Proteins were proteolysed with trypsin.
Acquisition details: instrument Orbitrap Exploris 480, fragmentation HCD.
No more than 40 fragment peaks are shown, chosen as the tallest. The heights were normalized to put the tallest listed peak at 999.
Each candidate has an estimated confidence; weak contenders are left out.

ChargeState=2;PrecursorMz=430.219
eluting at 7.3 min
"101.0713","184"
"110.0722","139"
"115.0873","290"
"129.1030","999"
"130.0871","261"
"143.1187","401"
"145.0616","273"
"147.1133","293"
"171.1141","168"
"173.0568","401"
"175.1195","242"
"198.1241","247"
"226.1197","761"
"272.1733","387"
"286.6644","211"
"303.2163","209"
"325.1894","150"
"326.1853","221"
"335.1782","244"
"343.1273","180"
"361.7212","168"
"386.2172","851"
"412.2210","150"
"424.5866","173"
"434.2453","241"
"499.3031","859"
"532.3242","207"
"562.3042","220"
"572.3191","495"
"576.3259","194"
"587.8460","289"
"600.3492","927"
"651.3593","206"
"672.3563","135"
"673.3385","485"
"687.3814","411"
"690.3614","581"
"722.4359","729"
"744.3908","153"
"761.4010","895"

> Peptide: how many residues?
Residue count: 8.

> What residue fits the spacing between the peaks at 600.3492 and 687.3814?
The gap amounts to 87.0322; the matching residue is serine (S) at residue mass 87.0320.

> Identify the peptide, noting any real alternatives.
DGSTINPR [99%]

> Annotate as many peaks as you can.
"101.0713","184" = ?
"110.0722","139" = ?
"115.0873","290" = ?
"129.1030","999" = ?
"130.0871","261" = ?
"143.1187","401" = ?
"145.0616","273" = a2
"147.1133","293" = ?
"171.1141","168" = ?
"173.0568","401" = b2
"175.1195","242" = y1
"198.1241","247" = ?
"226.1197","761" = ?
"272.1733","387" = y2
"286.6644","211" = ?
"303.2163","209" = ?
"325.1894","150" = int INP
"326.1853","221" = ?
"335.1782","244" = ?
"343.1273","180" = b4-H2O
"361.7212","168" = ?
"386.2172","851" = y3
"412.2210","150" = ?
"424.5866","173" = ?
"434.2453","241" = ?
"499.3031","859" = y4
"532.3242","207" = ?
"562.3042","220" = ?
"572.3191","495" = ?
"576.3259","194" = ?
"587.8460","289" = ?
"600.3492","927" = y5
"651.3593","206" = ?
"672.3563","135" = ?
"673.3385","485" = ?
"687.3814","411" = y6
"690.3614","581" = ?
"722.4359","729" = ?
"744.3908","153" = ?
"761.4010","895" = ?

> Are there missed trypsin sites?
None present.

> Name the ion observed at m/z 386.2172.
That peak, m/z 386.2172, is y3: the last 3 residues (NPR), charge 1+.

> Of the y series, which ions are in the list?
y1, y2, y3, y4, y5 and y6.

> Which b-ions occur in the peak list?
b2.